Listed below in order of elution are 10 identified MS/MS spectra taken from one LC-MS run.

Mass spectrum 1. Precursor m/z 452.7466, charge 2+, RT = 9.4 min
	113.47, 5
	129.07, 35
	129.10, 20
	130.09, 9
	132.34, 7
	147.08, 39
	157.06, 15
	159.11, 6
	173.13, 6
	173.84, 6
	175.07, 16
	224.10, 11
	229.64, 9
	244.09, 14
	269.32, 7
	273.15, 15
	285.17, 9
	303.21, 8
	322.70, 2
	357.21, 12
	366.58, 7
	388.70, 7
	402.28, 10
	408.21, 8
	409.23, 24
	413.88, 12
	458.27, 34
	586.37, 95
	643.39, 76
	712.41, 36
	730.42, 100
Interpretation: SSSGPSVRK
Match probability: 0.99
Intensity explained: 71%; Protein match: Serine/threonine-protein kinase Nek4 (NEK4, P51957)
Assigned peaks:
y7: 730.42
y5: 586.37
y6: 643.39
a2: 147.08
y7-18: 712.41
y8^2: 409.23
y1-18: 129.10
b2: 175.07
b2-18: 157.06
b3-18: 244.09
y3: 402.28
y1-17: 130.09
y5-17^2: 285.17
y2: 303.21

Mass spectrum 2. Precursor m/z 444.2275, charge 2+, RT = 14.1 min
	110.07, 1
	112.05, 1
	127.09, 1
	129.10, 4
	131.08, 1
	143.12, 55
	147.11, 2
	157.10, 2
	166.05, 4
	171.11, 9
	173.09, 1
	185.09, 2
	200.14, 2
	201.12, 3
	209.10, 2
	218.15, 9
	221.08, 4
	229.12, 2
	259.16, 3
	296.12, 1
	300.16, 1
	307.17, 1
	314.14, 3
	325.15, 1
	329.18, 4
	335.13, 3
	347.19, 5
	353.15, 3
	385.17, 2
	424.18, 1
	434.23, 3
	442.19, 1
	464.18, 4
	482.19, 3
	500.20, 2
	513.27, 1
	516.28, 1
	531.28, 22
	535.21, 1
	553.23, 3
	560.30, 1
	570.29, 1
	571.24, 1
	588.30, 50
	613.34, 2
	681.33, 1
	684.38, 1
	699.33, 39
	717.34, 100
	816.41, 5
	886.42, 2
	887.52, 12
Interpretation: AVEGPSEAK
Match probability: 0.99
Intensity explained: 84%; Protein match: Filamin-A (FLNA, P21333)
Assigned peaks:
y7: 717.34
a2: 143.12
y6: 588.30
y7-18: 699.33
y5: 531.28
y2: 218.15
b2: 171.11
y3: 347.19
y8: 816.41
y1-18: 129.10
y3-18: 329.18
y4: 434.23
int(PSE): 314.14
y2-17: 201.12
y1: 147.11
int(PSEA): 385.17
int(PS-28): 157.10
int(PS): 185.09
y2-18: 200.14
int(VE): 229.12
y4-17^2: 209.10
y6-18: 570.29
int(PSE-18): 296.12
b3: 300.16
y5-18: 513.27

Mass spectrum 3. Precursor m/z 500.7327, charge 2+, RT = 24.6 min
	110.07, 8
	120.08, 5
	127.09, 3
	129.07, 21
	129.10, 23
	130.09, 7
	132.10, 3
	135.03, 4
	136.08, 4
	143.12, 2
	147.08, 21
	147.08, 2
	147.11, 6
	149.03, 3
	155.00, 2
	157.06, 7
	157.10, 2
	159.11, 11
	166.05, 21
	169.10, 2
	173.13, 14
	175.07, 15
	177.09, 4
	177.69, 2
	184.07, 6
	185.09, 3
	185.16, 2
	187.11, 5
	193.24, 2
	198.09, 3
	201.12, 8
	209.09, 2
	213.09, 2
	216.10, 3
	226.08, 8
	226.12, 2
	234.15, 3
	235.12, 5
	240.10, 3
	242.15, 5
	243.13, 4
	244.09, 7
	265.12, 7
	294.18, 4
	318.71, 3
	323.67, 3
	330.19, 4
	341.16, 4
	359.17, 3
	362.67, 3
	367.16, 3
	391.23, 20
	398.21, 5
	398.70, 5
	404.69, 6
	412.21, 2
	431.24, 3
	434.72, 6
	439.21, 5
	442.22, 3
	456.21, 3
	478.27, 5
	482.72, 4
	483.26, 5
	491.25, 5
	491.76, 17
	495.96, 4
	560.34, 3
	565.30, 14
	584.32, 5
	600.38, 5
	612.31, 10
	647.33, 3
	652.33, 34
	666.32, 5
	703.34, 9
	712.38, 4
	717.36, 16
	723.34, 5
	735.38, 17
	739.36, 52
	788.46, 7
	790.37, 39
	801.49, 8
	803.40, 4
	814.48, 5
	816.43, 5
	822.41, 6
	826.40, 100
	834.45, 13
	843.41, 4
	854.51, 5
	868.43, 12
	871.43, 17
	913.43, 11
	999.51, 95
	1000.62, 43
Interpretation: SSSSSSSPFK
Match probability: 0.99
Intensity explained: 35%; Protein match: ETS domain-containing transcription factor ERF (ERF, P50548)
Assigned peaks:
y8: 826.40
y7: 739.36
y6: 652.33
y1-18: 129.10
a2: 147.08
y3: 391.23
b2: 175.07
y5: 565.30
y9: 913.43
b2-18: 157.06
y1-17: 130.09
b3-18: 244.09
y1: 147.11
y8-18^2: 404.69
y4: 478.27
F immonium: 120.08
y2: 294.18

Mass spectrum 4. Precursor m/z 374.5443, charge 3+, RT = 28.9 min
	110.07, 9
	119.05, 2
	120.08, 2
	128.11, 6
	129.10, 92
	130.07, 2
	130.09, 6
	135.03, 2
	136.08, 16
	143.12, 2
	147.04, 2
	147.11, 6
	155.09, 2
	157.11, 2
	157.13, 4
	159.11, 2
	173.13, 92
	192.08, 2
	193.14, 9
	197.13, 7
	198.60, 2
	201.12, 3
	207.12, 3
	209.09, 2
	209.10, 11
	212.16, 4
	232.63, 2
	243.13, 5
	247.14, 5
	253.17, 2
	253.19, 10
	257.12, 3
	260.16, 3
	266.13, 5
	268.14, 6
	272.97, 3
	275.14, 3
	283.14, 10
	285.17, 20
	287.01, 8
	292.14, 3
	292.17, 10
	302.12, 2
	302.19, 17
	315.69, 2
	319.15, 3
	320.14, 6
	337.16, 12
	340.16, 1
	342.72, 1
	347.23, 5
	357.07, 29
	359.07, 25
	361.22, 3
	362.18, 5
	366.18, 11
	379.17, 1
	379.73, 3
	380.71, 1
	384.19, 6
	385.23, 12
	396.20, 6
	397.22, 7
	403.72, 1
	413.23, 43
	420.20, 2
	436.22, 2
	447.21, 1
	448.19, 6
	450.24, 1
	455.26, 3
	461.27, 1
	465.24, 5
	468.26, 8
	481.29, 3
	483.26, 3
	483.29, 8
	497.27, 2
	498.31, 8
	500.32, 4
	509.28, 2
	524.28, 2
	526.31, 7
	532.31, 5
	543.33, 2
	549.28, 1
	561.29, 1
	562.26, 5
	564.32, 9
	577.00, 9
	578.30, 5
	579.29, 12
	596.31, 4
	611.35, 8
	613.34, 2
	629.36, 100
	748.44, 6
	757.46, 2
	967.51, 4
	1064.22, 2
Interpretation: RQQLQAHQL
Match probability: 0.99
Intensity explained: 19%; Protein match: TLE family member 5 (TLE5, Q08117)
Assigned peaks:
b3: 413.23
b2: 285.17
y5-17: 579.29
a3: 385.23
H immonium: 110.07
y4: 468.26
a4: 498.31
b4: 526.31
y3: 397.22
b2-17: 268.14
b3-17: 396.20
y2-17: 243.13
y5: 596.31
y2: 260.16
b3^2: 207.12
y8^2: 483.26
b4-17: 509.28
b3-17^2: 198.60

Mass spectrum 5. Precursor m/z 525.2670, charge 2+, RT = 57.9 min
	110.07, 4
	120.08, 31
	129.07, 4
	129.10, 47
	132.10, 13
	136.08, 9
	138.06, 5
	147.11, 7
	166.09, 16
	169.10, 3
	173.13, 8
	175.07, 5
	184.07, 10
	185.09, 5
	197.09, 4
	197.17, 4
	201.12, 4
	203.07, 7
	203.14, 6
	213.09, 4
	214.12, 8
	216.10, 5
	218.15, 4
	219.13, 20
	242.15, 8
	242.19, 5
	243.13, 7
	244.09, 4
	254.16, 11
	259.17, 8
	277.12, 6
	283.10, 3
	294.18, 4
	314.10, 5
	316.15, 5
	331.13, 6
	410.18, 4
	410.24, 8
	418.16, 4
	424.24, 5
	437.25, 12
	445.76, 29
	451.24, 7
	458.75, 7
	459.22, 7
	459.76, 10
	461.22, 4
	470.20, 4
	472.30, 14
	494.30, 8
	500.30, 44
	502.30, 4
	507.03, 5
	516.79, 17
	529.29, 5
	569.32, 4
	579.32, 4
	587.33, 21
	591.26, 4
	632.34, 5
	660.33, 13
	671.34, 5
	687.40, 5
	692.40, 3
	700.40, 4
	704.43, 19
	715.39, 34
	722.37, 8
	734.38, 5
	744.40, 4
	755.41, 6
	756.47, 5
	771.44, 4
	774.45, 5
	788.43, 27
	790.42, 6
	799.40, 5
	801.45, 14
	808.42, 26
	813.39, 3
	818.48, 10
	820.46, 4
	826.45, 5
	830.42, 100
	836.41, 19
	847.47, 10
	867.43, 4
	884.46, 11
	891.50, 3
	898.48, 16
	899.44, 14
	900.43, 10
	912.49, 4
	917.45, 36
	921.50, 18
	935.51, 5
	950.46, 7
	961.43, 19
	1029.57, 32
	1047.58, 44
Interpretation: VNNGEKLEF
Match probability: 0.90
Intensity explained: 10%; Protein match: Splicing factor 3B subunit 3 (SF3B3, Q15393)
Assigned peaks:
F immonium: 120.08
y7: 836.41
y1: 166.09
b2: 214.12
y6: 722.37
y8: 950.46
b7: 755.41
y2-18: 277.12
b2-17: 197.09
b8-17: 867.43
Probably mixed in: RPFVSQDSL, charge 2, m/z 524.78; its peaks: y1 132.10, y2 219.13, b2 254.16, b4 500.30, b5 587.33, b6 715.39, b7 830.42, b8 917.45

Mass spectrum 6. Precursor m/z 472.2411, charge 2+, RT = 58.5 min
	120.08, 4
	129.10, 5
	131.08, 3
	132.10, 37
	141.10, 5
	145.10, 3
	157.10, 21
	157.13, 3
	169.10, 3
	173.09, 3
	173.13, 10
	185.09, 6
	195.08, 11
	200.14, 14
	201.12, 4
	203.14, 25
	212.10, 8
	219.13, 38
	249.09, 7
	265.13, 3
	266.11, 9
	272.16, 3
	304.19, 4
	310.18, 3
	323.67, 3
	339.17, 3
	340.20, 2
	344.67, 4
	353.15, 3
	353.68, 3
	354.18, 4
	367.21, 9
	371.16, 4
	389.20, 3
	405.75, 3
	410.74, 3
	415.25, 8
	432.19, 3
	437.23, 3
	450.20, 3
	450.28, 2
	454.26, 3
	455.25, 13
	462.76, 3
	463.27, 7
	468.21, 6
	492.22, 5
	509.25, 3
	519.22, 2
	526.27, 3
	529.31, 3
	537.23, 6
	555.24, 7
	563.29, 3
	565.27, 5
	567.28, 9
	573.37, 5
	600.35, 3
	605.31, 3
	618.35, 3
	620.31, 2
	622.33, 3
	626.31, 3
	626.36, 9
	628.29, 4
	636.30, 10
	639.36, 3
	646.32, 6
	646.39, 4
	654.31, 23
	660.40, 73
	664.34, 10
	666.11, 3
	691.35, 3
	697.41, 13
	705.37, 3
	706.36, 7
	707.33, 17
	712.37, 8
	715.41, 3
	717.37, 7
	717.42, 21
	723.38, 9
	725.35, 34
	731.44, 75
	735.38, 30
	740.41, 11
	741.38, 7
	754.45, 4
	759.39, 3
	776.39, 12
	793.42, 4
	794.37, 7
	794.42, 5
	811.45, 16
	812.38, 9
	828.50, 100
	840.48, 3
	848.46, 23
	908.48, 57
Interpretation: SPPGSEVASL
Match probability: 0.98
Intensity explained: 23%; Protein match: KN motif and ankyrin repeat domain-containing protein 2 (KANK2, Q63ZY3)
Assigned peaks:
y2: 219.13
y1: 132.10
b8: 725.35
b7: 654.31
a2: 157.10
b7-18: 636.30
b9: 812.38
int(PPGSEV): 567.28
b6: 555.24
y8-18: 741.38
b9-18: 794.37
b2: 185.09
b6-18: 537.23
int(PPGSE): 468.21
y2-18: 201.12
int(PGSE): 371.16
b4: 339.17
y8: 759.39
y3-18: 272.16
Probably mixed in: NPASRLTAL, charge 2, m/z 471.77; its peaks: y2 203.14, b2 212.10, y3 304.19, b5 526.27, y5 573.37, b6 639.36, y6 660.40, y7 731.44, b7 740.41, y8 828.50

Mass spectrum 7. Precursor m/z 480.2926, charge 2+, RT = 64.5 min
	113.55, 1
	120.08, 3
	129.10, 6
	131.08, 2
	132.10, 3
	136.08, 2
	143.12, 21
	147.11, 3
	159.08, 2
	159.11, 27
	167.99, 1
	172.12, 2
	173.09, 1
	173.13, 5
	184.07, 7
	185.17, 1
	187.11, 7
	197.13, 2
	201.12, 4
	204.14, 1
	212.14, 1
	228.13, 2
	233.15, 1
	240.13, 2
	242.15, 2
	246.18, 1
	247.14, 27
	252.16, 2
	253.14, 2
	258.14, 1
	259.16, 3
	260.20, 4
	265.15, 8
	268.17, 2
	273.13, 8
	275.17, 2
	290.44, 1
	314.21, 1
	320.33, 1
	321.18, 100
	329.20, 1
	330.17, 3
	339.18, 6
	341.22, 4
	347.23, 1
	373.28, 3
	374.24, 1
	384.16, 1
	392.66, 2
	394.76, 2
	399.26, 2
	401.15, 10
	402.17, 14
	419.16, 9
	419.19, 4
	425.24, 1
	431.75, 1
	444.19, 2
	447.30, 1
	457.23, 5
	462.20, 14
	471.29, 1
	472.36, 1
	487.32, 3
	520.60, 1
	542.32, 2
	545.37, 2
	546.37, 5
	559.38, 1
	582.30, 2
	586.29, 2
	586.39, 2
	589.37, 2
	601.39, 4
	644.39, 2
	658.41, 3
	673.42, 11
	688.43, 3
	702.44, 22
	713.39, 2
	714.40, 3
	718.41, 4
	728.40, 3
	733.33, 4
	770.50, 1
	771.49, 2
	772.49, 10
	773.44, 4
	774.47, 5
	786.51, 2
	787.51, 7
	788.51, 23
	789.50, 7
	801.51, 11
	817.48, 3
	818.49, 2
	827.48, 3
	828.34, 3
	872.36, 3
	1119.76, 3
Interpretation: GTVTEVLLK
Match probability: 0.90
Intensity explained: 12%
Assigned peaks:
y6: 702.44
y7: 801.51
y1-18: 129.10
y5: 601.39
y2: 260.20
y3: 373.28
y1: 147.11
b3-18: 240.13
a2: 131.08
b2: 159.08
precursor-18^2: 471.29
y4: 472.36
b3: 258.14

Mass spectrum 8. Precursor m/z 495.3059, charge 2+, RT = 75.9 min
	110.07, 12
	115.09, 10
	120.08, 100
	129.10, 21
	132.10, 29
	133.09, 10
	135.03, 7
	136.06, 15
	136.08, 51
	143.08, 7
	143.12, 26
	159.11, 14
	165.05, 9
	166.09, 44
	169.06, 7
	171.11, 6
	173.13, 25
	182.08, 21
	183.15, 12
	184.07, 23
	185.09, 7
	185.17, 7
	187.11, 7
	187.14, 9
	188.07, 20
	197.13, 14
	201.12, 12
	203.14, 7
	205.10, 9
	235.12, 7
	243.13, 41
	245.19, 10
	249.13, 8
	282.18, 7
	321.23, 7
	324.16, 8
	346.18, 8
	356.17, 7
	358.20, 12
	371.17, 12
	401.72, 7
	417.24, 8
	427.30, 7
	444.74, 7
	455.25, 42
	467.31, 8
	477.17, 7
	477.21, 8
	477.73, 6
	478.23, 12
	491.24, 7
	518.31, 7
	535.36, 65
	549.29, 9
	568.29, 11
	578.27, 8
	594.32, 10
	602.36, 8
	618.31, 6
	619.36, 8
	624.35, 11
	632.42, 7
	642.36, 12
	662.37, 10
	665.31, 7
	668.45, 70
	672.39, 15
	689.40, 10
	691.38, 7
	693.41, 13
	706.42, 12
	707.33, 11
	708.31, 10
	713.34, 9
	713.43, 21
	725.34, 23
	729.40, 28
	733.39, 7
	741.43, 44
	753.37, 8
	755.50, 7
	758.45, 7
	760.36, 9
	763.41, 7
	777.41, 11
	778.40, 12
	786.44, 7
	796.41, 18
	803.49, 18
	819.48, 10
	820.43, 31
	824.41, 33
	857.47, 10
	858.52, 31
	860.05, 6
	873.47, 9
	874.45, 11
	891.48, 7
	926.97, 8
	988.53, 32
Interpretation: KPLPVPPEL
Match probability: 0.90
Intensity explained: 15%; Protein match: BAR/IMD domain-containing adapter protein 2 (BAIAP2, Q9UQB8)
Assigned peaks:
b5: 535.36
y4: 455.25
y2-18: 243.13
b8: 858.52
y1: 132.10
y3: 358.20
b3-18: 321.23
b6: 632.42
Probably mixed in: AANPHSFVF, charge 2, m/z 495.25; its peaks: b2 143.08, y1 166.09, b5 491.24, b6 578.27, b7 725.34, b8 824.41

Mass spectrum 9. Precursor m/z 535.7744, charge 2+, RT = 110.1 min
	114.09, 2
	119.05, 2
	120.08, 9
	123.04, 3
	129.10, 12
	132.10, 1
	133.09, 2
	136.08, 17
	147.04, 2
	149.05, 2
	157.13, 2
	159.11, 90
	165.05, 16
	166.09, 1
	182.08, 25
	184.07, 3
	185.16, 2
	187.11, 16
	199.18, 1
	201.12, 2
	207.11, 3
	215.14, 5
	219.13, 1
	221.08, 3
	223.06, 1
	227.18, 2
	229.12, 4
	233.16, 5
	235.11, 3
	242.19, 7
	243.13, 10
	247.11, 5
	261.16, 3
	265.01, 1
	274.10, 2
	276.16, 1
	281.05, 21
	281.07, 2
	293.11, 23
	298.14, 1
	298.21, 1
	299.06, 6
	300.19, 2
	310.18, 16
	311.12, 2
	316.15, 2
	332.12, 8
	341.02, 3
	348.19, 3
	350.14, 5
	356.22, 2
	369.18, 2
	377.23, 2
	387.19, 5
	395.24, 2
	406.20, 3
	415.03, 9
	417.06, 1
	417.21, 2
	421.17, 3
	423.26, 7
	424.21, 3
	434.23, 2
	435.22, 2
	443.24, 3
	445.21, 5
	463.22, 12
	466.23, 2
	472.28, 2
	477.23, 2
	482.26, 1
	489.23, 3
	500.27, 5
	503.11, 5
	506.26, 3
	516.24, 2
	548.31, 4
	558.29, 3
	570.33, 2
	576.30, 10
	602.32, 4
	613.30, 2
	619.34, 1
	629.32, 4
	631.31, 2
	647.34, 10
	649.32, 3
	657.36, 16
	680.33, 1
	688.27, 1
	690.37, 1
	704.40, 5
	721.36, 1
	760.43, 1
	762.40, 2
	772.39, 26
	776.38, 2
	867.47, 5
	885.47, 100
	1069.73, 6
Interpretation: LFSDAILEY
Match probability: 0.98
Intensity explained: 19%; Protein match: Inactive ubiquitin thioesterase OTULINL (OTULINL, Q9NUU6)
Assigned peaks:
y1: 182.08
y2-18: 293.11
Y immonium: 136.08
b4: 463.22
b6: 647.34
F immonium: 120.08
a2: 233.16
b4-18: 445.21
b2: 261.16
b3: 348.19
y3: 424.21
y3-18: 406.20
y2: 311.12
b5-18: 516.24
a4: 435.22
b7: 760.43
a6: 619.34
Probably mixed in: SVLDSFLKY, charge 2, m/z 536.29; its peaks: b2 187.11, b3 300.19, y2 310.18, y3 423.26, y4 570.33, b6 649.32, y5 657.36, b7 762.40, y6 772.39, y7 885.47

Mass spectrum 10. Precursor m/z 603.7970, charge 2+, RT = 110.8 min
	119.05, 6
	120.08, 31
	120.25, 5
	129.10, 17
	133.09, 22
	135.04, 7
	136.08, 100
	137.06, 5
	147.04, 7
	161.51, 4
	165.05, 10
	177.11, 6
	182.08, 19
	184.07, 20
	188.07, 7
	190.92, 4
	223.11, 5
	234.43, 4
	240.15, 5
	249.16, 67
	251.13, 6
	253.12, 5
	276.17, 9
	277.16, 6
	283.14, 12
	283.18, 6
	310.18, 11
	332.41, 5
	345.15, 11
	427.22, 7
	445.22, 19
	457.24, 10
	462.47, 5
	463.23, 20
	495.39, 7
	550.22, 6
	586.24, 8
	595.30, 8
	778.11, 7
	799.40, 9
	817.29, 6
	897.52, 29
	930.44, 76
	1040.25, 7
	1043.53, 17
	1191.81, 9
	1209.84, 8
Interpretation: YLMDNLFKY
Match probability: 0.99
Intensity explained: 53%; Protein match: BCL2/adenovirus E1B 19 kDa protein-interacting protein 2 (BNIP2, Q12982)
Assigned peaks:
Y immonium: 136.08
y7: 930.44
a2: 249.16
F immonium: 120.08
y1: 182.08
y8: 1043.53
y2: 310.18
y3: 457.24
y6: 799.40
int(FK): 276.17
b2: 277.16

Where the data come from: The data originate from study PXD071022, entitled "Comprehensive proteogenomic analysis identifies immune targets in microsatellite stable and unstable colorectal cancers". Material from Homo sapiens was analysed. Experimental condition: material: primary tumor tissue (colon); clinical group: gastrointestinal stromal tumor; extract: HLA class I peptides (W6/32 immunoprecipitation). The peptides were not produced by a protease digestion step. Measurements were performed with Orbitrap Ascend as the instrument.